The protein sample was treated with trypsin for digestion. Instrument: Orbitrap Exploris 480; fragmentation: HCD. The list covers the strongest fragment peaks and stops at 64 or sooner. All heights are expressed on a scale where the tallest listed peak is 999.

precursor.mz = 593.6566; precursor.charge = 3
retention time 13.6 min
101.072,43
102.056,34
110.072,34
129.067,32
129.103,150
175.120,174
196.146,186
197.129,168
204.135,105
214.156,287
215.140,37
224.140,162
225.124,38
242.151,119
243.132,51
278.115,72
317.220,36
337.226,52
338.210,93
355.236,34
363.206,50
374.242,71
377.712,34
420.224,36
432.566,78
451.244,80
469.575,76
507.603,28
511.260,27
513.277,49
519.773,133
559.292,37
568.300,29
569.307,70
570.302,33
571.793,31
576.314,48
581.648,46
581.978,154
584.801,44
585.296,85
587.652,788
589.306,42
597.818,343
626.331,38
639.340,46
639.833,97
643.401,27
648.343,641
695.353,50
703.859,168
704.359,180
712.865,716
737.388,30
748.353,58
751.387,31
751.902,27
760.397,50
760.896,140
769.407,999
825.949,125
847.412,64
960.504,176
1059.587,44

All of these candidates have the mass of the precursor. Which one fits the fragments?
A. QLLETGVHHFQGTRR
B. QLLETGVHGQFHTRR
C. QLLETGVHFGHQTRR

C. b and y ions with a match: 11 for A, 11 for B and 13 for C.

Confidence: 99%
Peak identities: a1 = 101.072; imm(E) = 102.056; imm(H) = 110.072; y1 = 175.120; a2 = 214.156; b2-H2O = 224.140; b2-NH3 = 225.124; b2 = 242.151; b3-H2O = 337.226; b3-NH3 = 338.210; b3 = 355.236; y6(2+) = 377.712; y7(2+) = 451.244; y8-NH3(2+) = 511.260; b9(2+) = 513.277; y8(2+) = 519.773; b5-NH3 = 568.300; y9(2+) = 569.307; p-H2O(3+) = 587.652; y10-NH3(2+) = 589.306; y10(2+) = 597.818; y11-H2O(2+) = 639.340; y11-NH3(2+) = 639.833; y11(2+) = 648.343; y12-H2O(2+) = 703.859; y12-H2O(2+) iso1 = 704.359; y12(2+) = 712.865; y6-NH3 = 737.388; y13-H2O(2+) = 760.397; y13-NH3(2+) = 760.896; y13(2+) = 769.407; y14(2+) = 825.949